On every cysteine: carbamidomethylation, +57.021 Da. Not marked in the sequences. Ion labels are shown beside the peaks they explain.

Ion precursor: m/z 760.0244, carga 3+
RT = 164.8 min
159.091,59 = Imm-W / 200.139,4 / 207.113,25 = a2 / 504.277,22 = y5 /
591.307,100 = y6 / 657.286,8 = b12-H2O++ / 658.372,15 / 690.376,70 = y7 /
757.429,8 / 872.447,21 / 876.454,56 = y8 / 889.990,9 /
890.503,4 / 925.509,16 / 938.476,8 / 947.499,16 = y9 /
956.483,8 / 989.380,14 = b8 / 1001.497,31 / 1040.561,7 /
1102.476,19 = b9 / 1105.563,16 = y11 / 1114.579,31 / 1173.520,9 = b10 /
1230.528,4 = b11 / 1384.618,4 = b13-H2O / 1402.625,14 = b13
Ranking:
1. AYNWAHMDIAGTAWVSGGKDK	0.90
Mods: none; Error: -5.4 ppm; Intensity explained: 73%; Bonds covered: 9 of 20; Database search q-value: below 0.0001; Species: Pseudomonas putida; Neutral mass: 2277.051 Da

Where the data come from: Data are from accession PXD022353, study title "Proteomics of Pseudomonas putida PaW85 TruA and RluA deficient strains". Sample from Pseudomonas putida KT2440. Sample conditions: strain: PaW85 (KT2440 isogenic); material: whole cells; genotype: wild type; medium: M9 glucose + casamino acids; time: mid-log phase. Digestion of the proteins employed trypsin. Mass spectrometer used: LTQ Orbitrap XL.